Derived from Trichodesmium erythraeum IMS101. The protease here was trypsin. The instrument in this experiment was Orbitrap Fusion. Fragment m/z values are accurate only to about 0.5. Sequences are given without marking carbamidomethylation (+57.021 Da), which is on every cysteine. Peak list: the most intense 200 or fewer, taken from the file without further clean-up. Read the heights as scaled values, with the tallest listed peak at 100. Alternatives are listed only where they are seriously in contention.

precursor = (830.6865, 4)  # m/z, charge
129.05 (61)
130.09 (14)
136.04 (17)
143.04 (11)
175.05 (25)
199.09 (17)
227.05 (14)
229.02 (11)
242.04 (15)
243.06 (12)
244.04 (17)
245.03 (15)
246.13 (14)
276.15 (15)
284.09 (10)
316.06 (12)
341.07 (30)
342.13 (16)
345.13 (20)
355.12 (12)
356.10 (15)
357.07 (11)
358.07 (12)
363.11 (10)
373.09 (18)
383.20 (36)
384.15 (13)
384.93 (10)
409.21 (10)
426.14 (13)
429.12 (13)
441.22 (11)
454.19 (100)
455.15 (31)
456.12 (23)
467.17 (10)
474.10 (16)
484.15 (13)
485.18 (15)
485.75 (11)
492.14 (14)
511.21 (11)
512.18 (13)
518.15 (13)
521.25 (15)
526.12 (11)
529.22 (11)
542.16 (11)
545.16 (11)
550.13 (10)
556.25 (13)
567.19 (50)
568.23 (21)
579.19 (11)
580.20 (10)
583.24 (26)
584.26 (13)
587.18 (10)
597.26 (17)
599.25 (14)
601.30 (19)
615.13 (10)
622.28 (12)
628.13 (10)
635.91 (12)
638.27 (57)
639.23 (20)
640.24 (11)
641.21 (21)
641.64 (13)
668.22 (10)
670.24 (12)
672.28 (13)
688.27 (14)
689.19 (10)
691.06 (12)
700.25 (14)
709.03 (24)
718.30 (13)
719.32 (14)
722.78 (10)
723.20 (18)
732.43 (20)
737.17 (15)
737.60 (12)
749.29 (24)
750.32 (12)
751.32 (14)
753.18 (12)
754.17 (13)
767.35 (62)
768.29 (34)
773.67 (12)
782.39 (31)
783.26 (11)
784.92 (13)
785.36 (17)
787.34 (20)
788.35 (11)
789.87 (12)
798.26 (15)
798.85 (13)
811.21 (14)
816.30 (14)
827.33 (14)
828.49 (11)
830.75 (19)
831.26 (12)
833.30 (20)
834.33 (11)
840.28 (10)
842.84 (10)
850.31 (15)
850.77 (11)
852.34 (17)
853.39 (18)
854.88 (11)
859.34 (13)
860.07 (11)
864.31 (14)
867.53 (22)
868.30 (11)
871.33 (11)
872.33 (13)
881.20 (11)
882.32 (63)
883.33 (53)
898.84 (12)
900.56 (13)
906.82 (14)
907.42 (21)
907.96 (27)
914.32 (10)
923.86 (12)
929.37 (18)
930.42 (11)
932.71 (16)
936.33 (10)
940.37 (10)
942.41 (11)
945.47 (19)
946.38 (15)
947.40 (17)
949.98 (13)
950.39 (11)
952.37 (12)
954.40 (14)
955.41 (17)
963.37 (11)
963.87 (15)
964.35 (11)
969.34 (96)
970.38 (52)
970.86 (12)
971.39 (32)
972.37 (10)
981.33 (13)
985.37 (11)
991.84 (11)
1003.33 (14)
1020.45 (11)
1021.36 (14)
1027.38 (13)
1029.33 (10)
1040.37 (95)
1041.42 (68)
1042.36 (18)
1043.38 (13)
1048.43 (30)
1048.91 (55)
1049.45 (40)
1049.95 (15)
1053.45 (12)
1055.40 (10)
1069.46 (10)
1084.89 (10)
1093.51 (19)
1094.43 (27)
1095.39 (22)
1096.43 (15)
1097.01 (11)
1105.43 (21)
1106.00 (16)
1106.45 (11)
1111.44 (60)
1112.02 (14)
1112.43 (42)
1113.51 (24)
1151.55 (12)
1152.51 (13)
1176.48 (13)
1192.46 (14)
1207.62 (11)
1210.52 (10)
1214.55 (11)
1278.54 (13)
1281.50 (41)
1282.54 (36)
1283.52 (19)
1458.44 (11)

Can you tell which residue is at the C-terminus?
The residue is arginine (R).

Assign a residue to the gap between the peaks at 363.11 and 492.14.
A residue mass of 129.04, that of glutamate (E), matches the observed gap of 129.03.

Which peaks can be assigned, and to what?
175.05	y_1 +R
383.20	y_3 +HA
454.19	y_4 +A
567.19	y_5 +I
638.27	y_6 +A
767.35	y_7 +E
882.32	y_8 +D
969.34	y_9 +S
1040.37	y_10 +A
1111.44	y_11 +A
1281.50	y_13 +GL
1053.45	y_20^2+
276.15	b_2 +FK
363.11	b_3 +S
492.14	b_4 +E
718.30	b_6 +PE
1214.55	b_11
906.82	b_16^2+
963.37	b_17^2+ +L
1048.91	b_19^2+ +IG
1049.45	b_30^3+
749.29	y_7-18
864.31	y_8-18
952.37	y_9-17
1094.43	y_11-17
345.13	b_3-18
474.10	b_4-18
700.25	b_6-18
985.37	b_9-17
384.15	y_3 isotope
455.15	y_4 isotope
568.23	y_5 isotope
639.23	y_6 isotope
768.29	y_7 isotope
970.38	y_9 isotope
1041.42	y_10 isotope
1095.39	y_11-17 isotope
1282.54	y_13 isotope

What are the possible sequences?
FKSEPENLGPDLEKVELIGLAASDEAIAHAR, very strong

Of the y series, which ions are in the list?
y1, y3, y4, y5, y6, y7, y8, y9, y10, y11, y13 and y20.

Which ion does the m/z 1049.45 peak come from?
At m/z 1049.45 the ion is b_30^3+, which denotes the first 30 residues (FKSEPENLGPDLEKVELIGLAASDEAIAHA), charge 3+.